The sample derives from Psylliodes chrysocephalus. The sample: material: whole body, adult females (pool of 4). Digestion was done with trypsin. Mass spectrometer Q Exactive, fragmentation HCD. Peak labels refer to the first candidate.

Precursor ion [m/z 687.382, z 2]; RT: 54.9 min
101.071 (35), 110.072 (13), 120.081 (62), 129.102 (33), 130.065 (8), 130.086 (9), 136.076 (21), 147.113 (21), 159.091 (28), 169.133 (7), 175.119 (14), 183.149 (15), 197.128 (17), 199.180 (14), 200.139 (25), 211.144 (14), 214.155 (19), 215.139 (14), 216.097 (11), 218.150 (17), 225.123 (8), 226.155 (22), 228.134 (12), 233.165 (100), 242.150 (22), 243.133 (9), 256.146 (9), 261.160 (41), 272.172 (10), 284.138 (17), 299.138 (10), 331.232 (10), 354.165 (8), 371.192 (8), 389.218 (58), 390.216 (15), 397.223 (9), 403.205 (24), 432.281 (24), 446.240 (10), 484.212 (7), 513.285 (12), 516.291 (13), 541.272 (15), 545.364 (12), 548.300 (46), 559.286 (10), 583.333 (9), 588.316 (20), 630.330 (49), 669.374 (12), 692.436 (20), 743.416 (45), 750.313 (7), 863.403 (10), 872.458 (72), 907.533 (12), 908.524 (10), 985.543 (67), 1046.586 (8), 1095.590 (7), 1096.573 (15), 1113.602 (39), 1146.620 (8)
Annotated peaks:
| m/z | ion |
|---|---|
| 101.071 | imm. Q |
| 120.081 | imm. F |
| 175.119 | y1 |
| 200.139 | LN-CO internal |
| 214.155 | IQ-CO internal |
| 215.139 | IE-CO internal |
| 225.123 | IE-H2O internal |
| 228.134 | LN internal |
| 233.165 | a2 |
| 242.150 | IQ internal |
| 243.133 | IE internal |
| 261.160 | b2 |
| 371.192 | QIE internal |
| 389.218 | b3 |
| 403.205 | y3 |
| 516.291 | y4 |
| 548.300 | y9-H2O++ |
| 630.330 | y5 |
| 743.416 | y6 |
| 872.458 | y7 |
| 985.543 | y8 |
| 1095.590 | y9-H2O |
| 1096.573 | y9-NH3 |
| 1113.602 | y9 |
Sequence: FIQIELNINNR (99%)
Formula: C61H100N18O18; Calculated mass: 1372.7463 Da; Bonds covered: 8 of 10; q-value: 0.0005; Taxon: Psylliodes chrysocephalus; Measured neutral mass: 1372.749 Da